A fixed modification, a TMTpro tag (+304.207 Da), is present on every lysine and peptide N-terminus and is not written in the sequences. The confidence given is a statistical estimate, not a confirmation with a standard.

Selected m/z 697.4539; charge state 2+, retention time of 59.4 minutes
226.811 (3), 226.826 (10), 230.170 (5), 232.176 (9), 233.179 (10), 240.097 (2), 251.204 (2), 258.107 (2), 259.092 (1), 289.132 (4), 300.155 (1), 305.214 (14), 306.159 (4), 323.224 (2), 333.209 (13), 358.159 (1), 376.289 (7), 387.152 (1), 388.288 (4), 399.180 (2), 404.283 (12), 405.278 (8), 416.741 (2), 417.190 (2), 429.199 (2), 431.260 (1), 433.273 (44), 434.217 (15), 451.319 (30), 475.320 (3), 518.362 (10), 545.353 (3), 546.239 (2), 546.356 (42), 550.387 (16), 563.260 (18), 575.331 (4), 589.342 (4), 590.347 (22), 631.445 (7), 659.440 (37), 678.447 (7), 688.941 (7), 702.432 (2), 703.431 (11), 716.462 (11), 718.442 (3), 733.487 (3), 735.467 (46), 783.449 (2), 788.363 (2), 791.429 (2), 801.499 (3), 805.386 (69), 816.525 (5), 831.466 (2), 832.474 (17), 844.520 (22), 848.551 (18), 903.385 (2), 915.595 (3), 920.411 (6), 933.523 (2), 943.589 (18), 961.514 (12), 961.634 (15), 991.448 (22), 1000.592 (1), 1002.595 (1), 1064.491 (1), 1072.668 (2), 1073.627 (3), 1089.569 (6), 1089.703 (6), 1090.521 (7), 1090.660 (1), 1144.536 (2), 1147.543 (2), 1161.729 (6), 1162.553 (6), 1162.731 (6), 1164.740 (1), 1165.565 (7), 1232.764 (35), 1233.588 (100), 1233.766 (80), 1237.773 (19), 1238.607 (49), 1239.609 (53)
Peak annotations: {"y_1 +K": 451.319, "y_2 +V": 550.387, "y_3 +Q": 678.447, "y_4 +G": 735.467, "y_5 +I": 848.551, "y_6 +L": 961.634, "b_1 +Q": 433.273, "b_2 +L": 546.356, "b_3 +I": 659.440, "b_4 +G": 716.462, "b_5 +Q": 844.520, "b_6 +V": 943.589, "y_4-NH3": 718.442, "a_1": 405.278, "a_2": 518.362, "a_3": 631.445, "a_5": 816.525, "a_6": 915.595, "prec-NH3++": 688.941, "tag ion": 305.214}
Call: QLIGQVK
Certainty: likely, 65%
Other contenders: QILGQVK, long shot, 30%
Mass alone cannot separate the I and L versions.
Likely also present: VADLEEQMR [z=2] - y_2 306.159, y_3 434.217, b_2 475.320, y_4 563.260, b_3 590.347, b_4 703.431, y_6 805.386, b_5 832.474, y_7 920.411, b_6 961.514, y_8 991.448, b_7 1089.569

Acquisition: The digestion used trypsin. MS used: Orbitrap Fusion Lumos.